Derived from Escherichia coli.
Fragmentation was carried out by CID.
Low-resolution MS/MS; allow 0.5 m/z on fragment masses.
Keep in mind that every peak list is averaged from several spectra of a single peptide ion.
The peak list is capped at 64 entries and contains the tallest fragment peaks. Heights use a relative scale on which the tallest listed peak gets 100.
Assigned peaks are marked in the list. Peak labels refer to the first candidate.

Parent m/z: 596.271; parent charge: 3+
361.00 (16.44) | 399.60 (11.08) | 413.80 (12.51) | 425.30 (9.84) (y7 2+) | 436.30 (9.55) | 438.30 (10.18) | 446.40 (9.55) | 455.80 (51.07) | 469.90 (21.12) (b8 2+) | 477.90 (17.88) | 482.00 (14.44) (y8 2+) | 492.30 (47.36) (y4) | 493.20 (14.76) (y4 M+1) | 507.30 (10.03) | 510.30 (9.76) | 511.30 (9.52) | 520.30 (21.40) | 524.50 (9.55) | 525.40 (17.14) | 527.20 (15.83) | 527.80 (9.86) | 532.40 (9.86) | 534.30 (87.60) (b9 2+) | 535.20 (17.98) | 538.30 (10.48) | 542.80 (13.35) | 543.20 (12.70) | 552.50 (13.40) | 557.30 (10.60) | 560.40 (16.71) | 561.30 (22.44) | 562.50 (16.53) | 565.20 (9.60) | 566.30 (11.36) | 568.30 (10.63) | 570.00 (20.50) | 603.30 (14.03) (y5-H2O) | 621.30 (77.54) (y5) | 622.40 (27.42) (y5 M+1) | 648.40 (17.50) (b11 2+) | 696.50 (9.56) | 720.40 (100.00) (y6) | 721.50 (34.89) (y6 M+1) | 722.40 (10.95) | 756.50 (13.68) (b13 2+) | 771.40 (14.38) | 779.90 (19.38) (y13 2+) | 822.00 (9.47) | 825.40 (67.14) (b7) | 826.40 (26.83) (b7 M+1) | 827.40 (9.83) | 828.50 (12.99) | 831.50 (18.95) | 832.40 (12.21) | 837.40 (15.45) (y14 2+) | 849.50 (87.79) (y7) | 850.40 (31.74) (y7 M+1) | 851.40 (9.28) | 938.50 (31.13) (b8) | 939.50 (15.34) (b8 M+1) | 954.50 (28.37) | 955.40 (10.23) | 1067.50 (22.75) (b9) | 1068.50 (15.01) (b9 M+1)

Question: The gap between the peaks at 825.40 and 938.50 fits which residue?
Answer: The peaks are 113.10 apart, matching leucine or isoleucine (L/I) with residue mass 113.08.

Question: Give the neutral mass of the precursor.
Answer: 1785.791 Da. Working: subtract the proton mass 1.00728 from the m/z, then multiply by 3.

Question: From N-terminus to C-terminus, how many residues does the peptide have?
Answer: Length: 15 residues.

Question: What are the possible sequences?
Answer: IDQHSDEIEVESEEK (prob. 99%)

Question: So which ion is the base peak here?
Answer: The peak at m/z 720.40 is assigned to y6, which represents the last 6 residues (VESEEK), charge 1+.

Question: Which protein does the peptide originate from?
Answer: Inner membrane protein YfdC (yfdC, P37327), residues 6 to 20.

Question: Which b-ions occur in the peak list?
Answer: b7, b8, b9, b11 and b13.